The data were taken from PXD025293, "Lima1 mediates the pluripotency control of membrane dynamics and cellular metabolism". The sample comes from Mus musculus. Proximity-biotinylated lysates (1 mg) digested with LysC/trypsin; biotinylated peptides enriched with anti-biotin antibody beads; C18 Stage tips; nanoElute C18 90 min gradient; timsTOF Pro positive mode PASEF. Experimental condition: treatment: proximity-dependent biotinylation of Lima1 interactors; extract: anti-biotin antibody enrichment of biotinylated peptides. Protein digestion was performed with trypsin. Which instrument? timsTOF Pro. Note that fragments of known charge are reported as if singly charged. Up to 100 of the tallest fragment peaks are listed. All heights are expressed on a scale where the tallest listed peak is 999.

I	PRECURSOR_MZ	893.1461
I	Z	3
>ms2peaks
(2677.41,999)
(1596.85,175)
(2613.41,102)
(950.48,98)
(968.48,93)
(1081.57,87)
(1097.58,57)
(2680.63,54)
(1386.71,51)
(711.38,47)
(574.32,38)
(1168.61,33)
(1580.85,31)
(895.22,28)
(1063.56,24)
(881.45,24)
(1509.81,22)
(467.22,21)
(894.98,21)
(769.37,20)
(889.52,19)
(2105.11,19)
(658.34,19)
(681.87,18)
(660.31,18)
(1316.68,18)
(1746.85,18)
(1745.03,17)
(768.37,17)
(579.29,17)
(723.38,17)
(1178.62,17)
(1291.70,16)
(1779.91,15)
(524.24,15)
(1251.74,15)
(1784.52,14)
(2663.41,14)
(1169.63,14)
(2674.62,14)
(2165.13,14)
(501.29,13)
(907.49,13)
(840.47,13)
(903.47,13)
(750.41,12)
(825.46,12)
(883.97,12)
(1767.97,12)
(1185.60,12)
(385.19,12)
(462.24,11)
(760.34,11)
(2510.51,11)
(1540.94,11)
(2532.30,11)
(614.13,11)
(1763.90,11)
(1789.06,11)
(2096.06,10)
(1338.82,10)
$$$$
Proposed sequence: PPLM[Oxidation]AQNLSIPLAFAC[Carbamidomethyl]LLHLANEK
Confidence: 0.95
PTMs: oxidation on M4 and carbamidomethylation on C16; Formula: C121H197N31O33S2; Matched intensity: 73%; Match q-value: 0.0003; Protein's organism: Mus musculus; Measured neutral mass: 2676.416 Da; Stretches of unproven order: P1-L3, M4-N7, C16-L18, L20-K24
Peak annotations: 574.32 = y5; 711.38 = y6; 1097.58 = y9; 1168.61 = y10; 658.34 = y11 2+; 1386.71 = y12; 750.41 = y13 2+; 1596.85 = y14; 1185.60 = y21 2+; 768.37 = b7; 881.45 = b8; 968.48 = b9; 1081.57 = b10; 1178.62 = b11; 1291.70 = b12; 1509.81 = b14; 1580.85 = b15; 950.48 = b9-H2O; 1063.56 = b10-H2O; 2677.41 = prec; 660.31 = internal PLAFAC[Carbamidomethyl]